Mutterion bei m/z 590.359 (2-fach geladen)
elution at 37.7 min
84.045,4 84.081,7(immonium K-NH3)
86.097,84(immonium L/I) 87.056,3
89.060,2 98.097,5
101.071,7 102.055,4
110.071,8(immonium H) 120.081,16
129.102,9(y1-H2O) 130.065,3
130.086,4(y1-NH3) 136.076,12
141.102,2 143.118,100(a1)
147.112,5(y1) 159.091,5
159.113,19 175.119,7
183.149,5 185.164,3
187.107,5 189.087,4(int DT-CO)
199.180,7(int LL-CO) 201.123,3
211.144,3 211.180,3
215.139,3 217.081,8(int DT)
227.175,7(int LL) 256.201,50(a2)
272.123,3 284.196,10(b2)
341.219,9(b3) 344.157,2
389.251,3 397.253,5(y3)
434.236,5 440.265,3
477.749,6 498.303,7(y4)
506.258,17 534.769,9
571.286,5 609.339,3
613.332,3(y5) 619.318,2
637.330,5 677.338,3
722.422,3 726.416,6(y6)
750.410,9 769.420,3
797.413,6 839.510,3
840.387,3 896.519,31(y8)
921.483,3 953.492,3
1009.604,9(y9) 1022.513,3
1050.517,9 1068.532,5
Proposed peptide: (+57.02)-ILGLLDTHLK
Probability correct: 0.85
Other contenders: other 0.15
Modifications: carbamidomethylation on the N-terminus | Elemental formula: C54H94N14O15 | Calculated monoisotopic mass: 1178.7023 Da | Backbone bonds with an ion: 8 of 9 | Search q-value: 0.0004 | Precursor neutral mass: 1178.703 Da

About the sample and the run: Proteins were cut into peptides with trypsin. Fragmentation was carried out by HCD, with Q Exactive as the instrument.